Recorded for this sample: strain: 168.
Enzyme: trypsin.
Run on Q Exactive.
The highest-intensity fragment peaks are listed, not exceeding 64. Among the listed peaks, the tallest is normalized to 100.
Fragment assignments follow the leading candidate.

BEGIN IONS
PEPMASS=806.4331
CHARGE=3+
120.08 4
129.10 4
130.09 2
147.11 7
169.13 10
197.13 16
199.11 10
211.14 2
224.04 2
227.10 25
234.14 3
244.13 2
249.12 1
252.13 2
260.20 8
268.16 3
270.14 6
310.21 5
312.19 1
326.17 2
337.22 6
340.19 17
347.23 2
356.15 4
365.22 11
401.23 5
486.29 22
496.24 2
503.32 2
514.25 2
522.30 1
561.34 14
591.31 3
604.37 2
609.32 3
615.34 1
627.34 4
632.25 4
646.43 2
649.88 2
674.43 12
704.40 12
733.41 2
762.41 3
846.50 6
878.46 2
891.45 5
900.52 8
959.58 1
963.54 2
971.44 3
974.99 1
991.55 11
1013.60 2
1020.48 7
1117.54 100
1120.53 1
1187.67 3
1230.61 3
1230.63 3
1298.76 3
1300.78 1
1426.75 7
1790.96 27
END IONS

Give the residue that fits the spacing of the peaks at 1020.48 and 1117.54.
The spacing of 97.06 matches proline (P), whose residue mass is 97.05.

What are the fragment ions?
147.11	y1
260.20	y2
486.29	y4
615.34	y5
762.41	y6
891.45	y7
1020.48	y8
1117.54	y9
1230.63	y10
1426.75	y12
1790.96	y16
514.25	b5
627.34	b6
878.46	b9
991.55	b10
1187.67	b12
129.10	y1-H2O
130.09	y1-NH3
270.14	b3-H2O
496.24	b5-H2O
609.32	b6-H2O
169.13	int PV-CO
197.13	int PV
199.11	int PE-CO
211.14	int LP
227.10	int PE
252.13	int PPG
268.16	int PGL
310.21	int LPV
340.19	int LPE
356.15	int PEE
365.22	int LPPG
561.34	int PPGLPV
591.31	int PELPPG
632.25	int PEEFE
120.08	Imm-F

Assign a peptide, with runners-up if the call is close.
SSLPELPPGLPVIPEEFEPELK (very high, 99%)